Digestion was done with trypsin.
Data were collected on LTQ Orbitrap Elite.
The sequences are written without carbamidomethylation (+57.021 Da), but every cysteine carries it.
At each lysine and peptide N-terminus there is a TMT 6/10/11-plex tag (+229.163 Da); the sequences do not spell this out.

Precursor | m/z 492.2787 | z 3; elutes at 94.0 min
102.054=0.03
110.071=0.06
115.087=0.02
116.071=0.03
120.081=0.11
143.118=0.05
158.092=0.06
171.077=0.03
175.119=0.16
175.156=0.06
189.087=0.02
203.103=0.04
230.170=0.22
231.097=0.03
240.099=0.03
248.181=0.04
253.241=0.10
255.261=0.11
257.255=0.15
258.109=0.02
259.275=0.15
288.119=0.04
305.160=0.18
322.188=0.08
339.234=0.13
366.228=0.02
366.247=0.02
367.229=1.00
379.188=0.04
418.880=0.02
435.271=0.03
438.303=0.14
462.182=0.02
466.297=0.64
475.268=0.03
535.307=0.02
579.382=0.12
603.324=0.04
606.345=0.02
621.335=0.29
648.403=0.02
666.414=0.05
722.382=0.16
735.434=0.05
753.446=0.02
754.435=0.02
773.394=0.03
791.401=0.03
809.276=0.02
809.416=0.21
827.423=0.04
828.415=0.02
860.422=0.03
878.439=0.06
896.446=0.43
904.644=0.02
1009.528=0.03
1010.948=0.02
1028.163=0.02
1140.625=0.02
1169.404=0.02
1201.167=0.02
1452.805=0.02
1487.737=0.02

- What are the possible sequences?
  {"HVLSSTEGIFR": "99%"}

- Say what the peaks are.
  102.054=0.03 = imm. E
110.071=0.06 = imm. H
115.087=0.02 = none
116.071=0.03 = none
120.081=0.11 = imm. F
143.118=0.05 = none
158.092=0.06 = y1-NH3+
171.077=0.03 = int. ST-H2O
175.119=0.16 = y1+
175.156=0.06 = none
189.087=0.02 = int. ST
203.103=0.04 = int. TE-CO
230.170=0.22 = cleaved tag
231.097=0.03 = int. TE
240.099=0.03 = none
248.181=0.04 = none
253.241=0.10 = none
255.261=0.11 = none
257.255=0.15 = none
258.109=0.02 = none
259.275=0.15 = none
288.119=0.04 = int. TEG
305.160=0.18 = y2-NH3+
322.188=0.08 = y2+
339.234=0.13 = a1+
366.228=0.02 = none
366.247=0.02 = none
367.229=1.00 = b1+
379.188=0.04 = none
418.880=0.02 = none
435.271=0.03 = y3+
438.303=0.14 = a2+
462.182=0.02 = none
466.297=0.64 = b2+
475.268=0.03 = y4-NH3+
535.307=0.02 = none
579.382=0.12 = b3+
603.324=0.04 = y5-H2O+
606.345=0.02 = none
621.335=0.29 = y5+
648.403=0.02 = b4-H2O+
666.414=0.05 = b4+
722.382=0.16 = y6+
735.434=0.05 = b5-H2O+
753.446=0.02 = b5+
754.435=0.02 = none
773.394=0.03 = none
791.401=0.03 = y7-H2O+
809.276=0.02 = none
809.416=0.21 = y7+
827.423=0.04 = none
828.415=0.02 = none
860.422=0.03 = none
878.439=0.06 = y8-H2O+
896.446=0.43 = y8+
904.644=0.02 = none
1009.528=0.03 = y9+
1010.948=0.02 = none
1028.163=0.02 = none
1140.625=0.02 = none
1169.404=0.02 = none
1201.167=0.02 = none
1452.805=0.02 = none
1487.737=0.02 = none

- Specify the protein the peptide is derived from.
  Beta/gamma crystallin 'Greek key' domain-containing protein (MGAL_10B016810, A0A8B6BM26), residues 171 to 181.

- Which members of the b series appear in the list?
  b1, b2, b3, b4 and b5.

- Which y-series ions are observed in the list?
  y1, y2, y3, y5, y6, y7, y8 and y9.

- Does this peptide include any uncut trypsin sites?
  No missed cleavages.